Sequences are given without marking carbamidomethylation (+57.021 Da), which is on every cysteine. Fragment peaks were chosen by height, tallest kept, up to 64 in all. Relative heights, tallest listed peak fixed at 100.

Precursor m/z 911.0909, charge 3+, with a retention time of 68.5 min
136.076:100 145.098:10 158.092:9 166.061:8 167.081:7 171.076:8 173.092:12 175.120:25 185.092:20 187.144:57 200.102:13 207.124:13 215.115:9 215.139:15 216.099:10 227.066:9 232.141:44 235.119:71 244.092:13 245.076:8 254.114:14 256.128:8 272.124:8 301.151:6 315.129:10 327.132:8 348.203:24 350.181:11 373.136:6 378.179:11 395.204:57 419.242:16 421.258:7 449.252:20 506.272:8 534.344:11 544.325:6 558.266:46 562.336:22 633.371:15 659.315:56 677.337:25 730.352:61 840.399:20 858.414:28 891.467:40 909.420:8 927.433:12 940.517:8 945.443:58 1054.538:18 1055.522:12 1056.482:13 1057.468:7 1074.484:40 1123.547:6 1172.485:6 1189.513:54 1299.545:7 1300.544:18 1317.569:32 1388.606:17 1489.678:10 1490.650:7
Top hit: TLPHIASGNYSTTAQDESQATYYGR [0.99]
Elemental formula: C117H175N33O43 | Error: -0.5 ppm | Share of listed intensity explained: 88% | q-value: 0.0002 | Protein's organism: Proteus mirabilis | Observed mass: 2730.251 Da | Stretches of unproven order: T1-L2, P3-H4, S7-N9, S11-T13
Fragment assignments:
ion	m/z
immonium Y	136.076
TA-CO internal	145.098
y(1)-NH3	158.092
TA internal	173.092
y(1)	175.120
a(2)	187.144
AQ internal	200.102
PH-CO internal	207.124
y(2)-NH3	215.115
b(2)	215.139
SQ internal	216.099
DE-H2O internal	227.066
y(2)	232.141
PH internal	235.119
QD internal	244.092
DE internal	245.076
TAQ internal	301.151
AQD internal	315.129
YY internal	327.132
LPH internal	348.203
QDE internal	373.136
y(3)-NH3	378.179
y(3)	395.204
PHIA internal	419.242
a(4)	421.258
b(4)	449.252
PHIAS internal	506.272
a(5)	534.344
b(5)-H2O	544.325
y(4)	558.266
b(5)	562.336
b(6)	633.371
y(5)	659.315
y(6)	730.352
y(7)-H2O	840.399
y(7)	858.414
b(9)	891.467
y(8)-H2O	927.433
y(8)	945.443
b(10)	1054.538
y(9)-H2O	1056.482
y(9)-NH3	1057.468
y(9)	1074.484
b(11)-H2O	1123.547
y(10)-NH3	1172.485
y(10)	1189.513
y(11)-NH3	1300.544
y(11)	1317.569
y(12)	1388.606

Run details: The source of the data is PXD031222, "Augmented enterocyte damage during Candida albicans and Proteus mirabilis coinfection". Species listed for the study: Candida albicans and Proteus mirabilis HI4320. Sample details: strain: HI4320; medium: KBM cell culture medium; treatment: none (unconditioned medium); time: 5 h. The sample was digested using trypsin. MS/MS acquired on Q Exactive HF.